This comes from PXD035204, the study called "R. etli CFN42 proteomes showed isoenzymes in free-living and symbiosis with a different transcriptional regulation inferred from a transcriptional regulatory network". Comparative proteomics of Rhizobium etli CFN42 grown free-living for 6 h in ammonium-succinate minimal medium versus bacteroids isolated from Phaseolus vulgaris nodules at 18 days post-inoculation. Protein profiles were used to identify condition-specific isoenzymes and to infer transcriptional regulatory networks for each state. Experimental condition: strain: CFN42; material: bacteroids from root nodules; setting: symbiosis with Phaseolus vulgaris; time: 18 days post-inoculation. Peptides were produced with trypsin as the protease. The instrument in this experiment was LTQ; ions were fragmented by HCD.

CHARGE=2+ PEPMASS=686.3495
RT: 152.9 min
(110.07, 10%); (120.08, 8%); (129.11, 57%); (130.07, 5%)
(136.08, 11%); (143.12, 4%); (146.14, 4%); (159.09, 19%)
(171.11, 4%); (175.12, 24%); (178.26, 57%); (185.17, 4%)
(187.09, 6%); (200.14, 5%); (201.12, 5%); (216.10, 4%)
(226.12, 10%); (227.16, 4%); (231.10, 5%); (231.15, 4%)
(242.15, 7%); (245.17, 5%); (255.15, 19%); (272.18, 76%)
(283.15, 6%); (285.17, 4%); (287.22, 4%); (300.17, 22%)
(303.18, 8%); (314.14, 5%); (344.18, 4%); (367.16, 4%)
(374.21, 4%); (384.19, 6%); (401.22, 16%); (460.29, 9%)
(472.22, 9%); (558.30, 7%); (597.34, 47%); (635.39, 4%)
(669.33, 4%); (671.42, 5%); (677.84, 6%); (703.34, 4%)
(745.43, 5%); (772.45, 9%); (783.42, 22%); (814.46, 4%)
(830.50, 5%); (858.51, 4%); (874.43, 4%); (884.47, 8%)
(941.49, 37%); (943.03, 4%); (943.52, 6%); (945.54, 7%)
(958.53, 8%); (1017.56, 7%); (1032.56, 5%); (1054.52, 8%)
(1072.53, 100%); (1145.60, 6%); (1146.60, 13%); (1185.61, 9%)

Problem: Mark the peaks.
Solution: 175.12 = y1+, 401.22 = y3+, 597.34 = y5+, 783.42 = y6+, 884.47 = y7+, 941.49 = y8+, 1072.53 = y9+, 1185.61 = y10+, 300.17 = b2+, 384.19 = y3-NH3+, 1054.52 = y9-H2O+, 272.18 = a2+, 159.09 = Imm-W

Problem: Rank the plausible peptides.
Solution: WIMGTWPVPER (firm, 99%)